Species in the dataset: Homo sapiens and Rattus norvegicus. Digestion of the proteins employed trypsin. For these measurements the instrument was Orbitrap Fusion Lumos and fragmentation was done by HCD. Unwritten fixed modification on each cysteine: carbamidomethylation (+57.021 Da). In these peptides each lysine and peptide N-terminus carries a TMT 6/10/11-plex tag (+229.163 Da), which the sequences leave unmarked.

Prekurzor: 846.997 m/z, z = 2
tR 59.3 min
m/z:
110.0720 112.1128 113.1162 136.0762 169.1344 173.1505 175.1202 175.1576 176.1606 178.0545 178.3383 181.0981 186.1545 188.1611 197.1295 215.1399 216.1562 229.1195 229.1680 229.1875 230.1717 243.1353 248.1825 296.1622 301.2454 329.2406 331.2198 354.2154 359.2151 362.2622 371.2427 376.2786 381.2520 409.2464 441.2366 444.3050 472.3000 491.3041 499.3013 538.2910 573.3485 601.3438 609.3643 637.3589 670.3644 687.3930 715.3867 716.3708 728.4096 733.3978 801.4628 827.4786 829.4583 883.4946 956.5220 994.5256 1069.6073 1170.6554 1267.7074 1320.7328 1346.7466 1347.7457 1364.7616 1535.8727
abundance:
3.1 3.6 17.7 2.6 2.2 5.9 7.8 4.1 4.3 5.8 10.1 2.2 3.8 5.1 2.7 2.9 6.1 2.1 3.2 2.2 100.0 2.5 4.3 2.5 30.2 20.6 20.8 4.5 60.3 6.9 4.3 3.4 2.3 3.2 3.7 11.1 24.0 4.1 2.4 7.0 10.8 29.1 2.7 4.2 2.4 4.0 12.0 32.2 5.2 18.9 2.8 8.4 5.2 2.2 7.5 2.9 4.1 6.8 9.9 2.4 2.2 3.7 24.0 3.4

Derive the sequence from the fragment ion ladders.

The uncharged mass of the precursor at m/z 846.997 (2+) is 1691.979 Da.

y ions: C-terminus first, starting mass water plus a proton (19.018):
y1 175.1202: +156.1024 = R
y3 371.2427: +196.1225 = tentatively P + V, order unknown
y4 499.3013: +128.0586 = Q
y6 728.4096: +229.1083 = tentatively Q + T, order unknown
y7 827.4786: +99.0690 = V
y8 956.5220: +129.0434 = E
y9 1069.6073: +113.0853 = L/I
y10 1170.6554: +101.0481 = T
y11 1267.7074: +97.0520 = P
y12 1364.7616: +97.0542 = P
From the last y ion to the intact peptide (MH+): 328.23 = V with the terminal +229.16

Combined: VPPTLEV<gap 229.1083>Q<gap 196.1225>R. These steps give only the mass of each gap. Each L may be isoleucine.

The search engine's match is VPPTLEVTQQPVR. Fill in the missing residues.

Gap 229.1083 -> TQ (229.106)
Gap 196.1225 -> PV (196.121)
The peptide's calculated mass is 1691.977 Da.

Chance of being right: 0.99
Interpreted peaks:
230.17 tag ion
301.25 a(1)+
1364.76 y(12)+
329.24 b(1)+
1267.71 y(11)+
827.48 y(7)+
175.12 y(1)+
956.52 y(8)+
538.29 internal PPTLE
1170.66 y(10)+
728.41 y(6)+
354.22 y(3)-NH3+
371.24 y(3)+
637.36 internal PPTLEV
1069.61 y(9)+
1347.75 y(12)-NH3+
441.24 internal PTLE
409.25 internal PPTL
296.16 internal PPT
499.30 y(4)+
1346.75 y(12)-H2O+